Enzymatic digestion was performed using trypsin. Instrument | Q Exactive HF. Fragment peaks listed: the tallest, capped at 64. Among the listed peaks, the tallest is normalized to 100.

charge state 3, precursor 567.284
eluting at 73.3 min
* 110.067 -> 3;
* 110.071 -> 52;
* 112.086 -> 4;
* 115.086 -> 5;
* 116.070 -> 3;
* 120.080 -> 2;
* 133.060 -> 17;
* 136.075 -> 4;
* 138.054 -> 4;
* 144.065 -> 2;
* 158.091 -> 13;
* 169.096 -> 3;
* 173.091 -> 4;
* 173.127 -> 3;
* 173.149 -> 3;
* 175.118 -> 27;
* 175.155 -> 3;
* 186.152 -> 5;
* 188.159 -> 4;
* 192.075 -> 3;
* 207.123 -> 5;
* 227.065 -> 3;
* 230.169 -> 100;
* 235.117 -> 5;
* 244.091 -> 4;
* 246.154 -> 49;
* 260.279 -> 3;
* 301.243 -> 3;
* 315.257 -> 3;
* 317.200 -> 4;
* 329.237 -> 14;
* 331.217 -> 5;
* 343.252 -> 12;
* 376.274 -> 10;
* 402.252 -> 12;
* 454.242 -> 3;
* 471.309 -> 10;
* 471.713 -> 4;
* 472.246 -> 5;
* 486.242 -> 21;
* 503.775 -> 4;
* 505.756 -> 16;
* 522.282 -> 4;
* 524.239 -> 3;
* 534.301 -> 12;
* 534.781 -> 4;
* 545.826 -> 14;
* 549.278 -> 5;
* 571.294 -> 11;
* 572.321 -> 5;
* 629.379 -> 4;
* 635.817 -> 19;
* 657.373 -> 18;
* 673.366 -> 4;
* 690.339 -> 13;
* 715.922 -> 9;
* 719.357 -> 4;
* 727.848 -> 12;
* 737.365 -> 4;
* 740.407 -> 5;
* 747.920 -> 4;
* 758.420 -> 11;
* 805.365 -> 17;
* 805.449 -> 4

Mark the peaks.
imm. H at 110.071, imm. R-NH3 at 112.086, y1-NH3 at 158.091, y1 at 175.118, intact tag at 230.169, y2 at 246.154, a1 at 315.257, b1 at 343.252, b2 at 471.309, y8++ at 471.713, b7++ at 505.756, b8++ at 549.278, a4 at 629.379, b4 at 657.373, y6 at 690.339, b11++ at 727.848, b5-H2O at 740.407, b5 at 758.420, y7 at 805.365

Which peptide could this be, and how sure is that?
[+229.1629]-IQGETHDSIEDAR [99%]

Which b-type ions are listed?
b1, b2, b4, b5, b7, b8 and b11.

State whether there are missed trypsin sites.
The peptide contains none.